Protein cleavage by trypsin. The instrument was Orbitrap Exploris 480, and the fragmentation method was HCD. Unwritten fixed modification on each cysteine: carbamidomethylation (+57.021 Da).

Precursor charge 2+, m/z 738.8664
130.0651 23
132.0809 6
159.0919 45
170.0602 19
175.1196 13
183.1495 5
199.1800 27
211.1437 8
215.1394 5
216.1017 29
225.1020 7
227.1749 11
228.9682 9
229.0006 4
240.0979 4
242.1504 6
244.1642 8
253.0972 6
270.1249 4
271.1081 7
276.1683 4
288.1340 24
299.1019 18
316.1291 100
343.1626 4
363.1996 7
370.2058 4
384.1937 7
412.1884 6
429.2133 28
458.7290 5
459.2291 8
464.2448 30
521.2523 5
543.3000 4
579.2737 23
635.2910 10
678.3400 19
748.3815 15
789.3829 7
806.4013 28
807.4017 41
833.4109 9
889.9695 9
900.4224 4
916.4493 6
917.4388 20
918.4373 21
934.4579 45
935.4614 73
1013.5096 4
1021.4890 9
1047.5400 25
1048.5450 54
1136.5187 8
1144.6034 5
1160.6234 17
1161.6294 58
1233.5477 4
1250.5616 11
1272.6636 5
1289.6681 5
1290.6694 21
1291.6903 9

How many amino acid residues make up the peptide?
12 residues long.

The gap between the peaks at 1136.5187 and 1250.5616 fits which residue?
The residue matching the gap of 114.0429 is asparagine (N), residue mass 114.0429.

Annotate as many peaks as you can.
175.1196	y(1) +R
521.2523	y(4) +SQM
635.2910	y(5) +N
748.3815	y(6) +L
934.4579	y(7) +W
1021.4890	y(8) +S
1136.5187	y(9) +D
1250.5616	y(10) +N
227.1749	b(2) +LL
916.4493	y(7)-H2O
917.4388	y(7)-NH3
458.7290	y(7)-H2O²⁺
1233.5477	y(10)-NH3
199.1800	a(2)
343.1626	internal LND
159.0919	W immonium
918.4373	y(7)-NH3 iso1

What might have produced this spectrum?
1. LLNDSWLNSQMR [confident]
Likely also present: WELLQQVDTSTR (2+), giving y(2) 276.1683, b(2) 316.1291, y(3) 363.1996, b(3) 429.2133, y(4) 464.2448, y(5) 579.2737, y(6) 678.3400, y(7) 806.4013, y(9) 1047.5400, y(10) 1160.6234, y(11) 1289.6681